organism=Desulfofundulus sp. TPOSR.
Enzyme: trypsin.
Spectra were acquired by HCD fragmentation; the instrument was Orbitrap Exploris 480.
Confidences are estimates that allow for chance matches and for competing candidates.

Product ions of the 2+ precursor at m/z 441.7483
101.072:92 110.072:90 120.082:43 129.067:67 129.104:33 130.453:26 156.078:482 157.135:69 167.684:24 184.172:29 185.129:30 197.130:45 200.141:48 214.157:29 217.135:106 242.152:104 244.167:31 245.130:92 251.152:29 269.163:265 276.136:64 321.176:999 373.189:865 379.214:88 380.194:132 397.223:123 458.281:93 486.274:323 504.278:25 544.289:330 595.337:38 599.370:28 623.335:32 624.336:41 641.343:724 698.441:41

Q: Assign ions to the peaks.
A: 156.078 -> y1 +H, 269.163 -> y2 +I, 397.223 -> y3 +Q, 544.289 -> y4 +F, 641.343 -> y5 +P, 321.176 -> y5^2+, 129.067 -> b2 +AG, 242.152 -> b3 +L, 486.274 -> b5 +PF, 251.152 -> y2-18, 379.214 -> y3-18, 380.194 -> y3-17, 101.072 -> a2, 214.157 -> a3, 458.281 -> a5, 217.135 -> internal PF-28, 245.130 -> internal PF, 276.136 -> internal FQ, 373.189 -> internal PFQ, 110.072 -> imm(H), 120.082 -> imm(F)

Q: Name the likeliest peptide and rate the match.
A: AGLPFQIH, probability 99%

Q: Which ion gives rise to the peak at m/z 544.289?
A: m/z 544.289 is assigned as y4, that is, the last 4 residues (FQIH), charge 1+.

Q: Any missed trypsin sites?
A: No missed cleavages.